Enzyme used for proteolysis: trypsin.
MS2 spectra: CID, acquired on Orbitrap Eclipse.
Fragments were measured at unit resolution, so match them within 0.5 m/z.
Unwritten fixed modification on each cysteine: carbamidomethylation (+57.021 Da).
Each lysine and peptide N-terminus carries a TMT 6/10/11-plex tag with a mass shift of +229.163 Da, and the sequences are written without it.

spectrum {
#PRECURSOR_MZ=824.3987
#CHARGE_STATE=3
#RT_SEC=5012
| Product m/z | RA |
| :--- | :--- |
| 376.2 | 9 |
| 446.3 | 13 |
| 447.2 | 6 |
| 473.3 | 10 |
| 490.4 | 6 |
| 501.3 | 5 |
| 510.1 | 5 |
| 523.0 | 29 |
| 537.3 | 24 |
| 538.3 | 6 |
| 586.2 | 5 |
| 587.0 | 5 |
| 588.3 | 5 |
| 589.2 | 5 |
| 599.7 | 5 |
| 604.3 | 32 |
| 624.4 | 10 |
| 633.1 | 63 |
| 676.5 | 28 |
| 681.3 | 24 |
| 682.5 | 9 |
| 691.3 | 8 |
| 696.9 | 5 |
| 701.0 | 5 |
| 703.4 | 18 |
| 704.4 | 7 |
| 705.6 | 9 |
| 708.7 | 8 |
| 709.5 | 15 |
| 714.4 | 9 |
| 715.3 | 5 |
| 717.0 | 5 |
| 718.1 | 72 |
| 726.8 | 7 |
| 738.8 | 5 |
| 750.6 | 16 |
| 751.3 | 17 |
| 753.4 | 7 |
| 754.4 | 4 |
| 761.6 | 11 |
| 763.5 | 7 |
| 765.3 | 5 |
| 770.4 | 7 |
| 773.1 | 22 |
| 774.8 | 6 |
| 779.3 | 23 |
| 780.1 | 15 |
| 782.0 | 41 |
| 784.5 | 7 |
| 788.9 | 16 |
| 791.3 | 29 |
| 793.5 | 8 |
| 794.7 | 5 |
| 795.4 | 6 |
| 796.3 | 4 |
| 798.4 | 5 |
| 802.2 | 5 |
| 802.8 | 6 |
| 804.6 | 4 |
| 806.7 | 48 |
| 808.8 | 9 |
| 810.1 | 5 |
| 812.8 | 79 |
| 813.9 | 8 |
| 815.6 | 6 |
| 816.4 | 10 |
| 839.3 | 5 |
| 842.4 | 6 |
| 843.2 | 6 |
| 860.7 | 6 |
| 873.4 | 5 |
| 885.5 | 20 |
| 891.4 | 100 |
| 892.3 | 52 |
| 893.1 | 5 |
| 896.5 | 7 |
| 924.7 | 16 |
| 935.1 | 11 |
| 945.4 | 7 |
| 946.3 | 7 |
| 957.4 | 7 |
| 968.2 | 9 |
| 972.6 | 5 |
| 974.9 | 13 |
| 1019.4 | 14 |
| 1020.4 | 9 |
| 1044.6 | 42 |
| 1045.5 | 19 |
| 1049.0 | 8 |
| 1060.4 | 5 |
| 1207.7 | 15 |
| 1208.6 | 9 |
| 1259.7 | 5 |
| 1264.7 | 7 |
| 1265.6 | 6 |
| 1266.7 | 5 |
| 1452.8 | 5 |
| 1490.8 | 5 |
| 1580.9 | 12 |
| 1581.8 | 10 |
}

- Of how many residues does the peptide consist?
  The peptide has 20 residues.

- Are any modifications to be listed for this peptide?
  No, none.

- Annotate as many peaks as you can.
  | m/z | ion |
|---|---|
| 537.3 | y4 |
| 681.3 | y6 +GS |
| 891.4 | y8 +PL |
| 446.3 | y8^2 |
| 1019.4 | y9 +Q |
| 604.3 | y11^2 +ST |
| 633.1 | y12^2 +G |
| 714.4 | y13^2 +Y |
| 473.3 | b2 +WG |
| 945.4 | b6 |
| 1044.6 | b7 +V |
| 523.0 | b7^2 |
| 1207.7 | b8 +Y |
| 676.5 | b10^2 +GS |
| 1452.8 | b11 +T |
| 1580.9 | b12 +Q |
| 791.3 | b12^2 |
| 924.7 | b15^2 +PLG |
| 968.2 | b16^2 +S |
| 873.4 | y8-H2O |
| 705.6 | y13-H2O^2 |
| 718.1 | b11-H2O^2 |
| 782.0 | b12-H2O^2 |
| 624.4 | y5 or y12-NH3^2 |
| 538.3 | y4 isotope |
| 892.3 | y8 isotope |
| 1020.4 | y9 isotope |
| 1045.5 | b7 isotope |
| 1208.6 | b8 isotope |
| 1581.8 | b12 isotope |

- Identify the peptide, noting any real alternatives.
  WGPFDLVYGSTQPLGSSCDR
Match confidence: very high, 99%

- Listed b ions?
  b2, b6, b7, b8, b10, b11, b12, b15 and b16.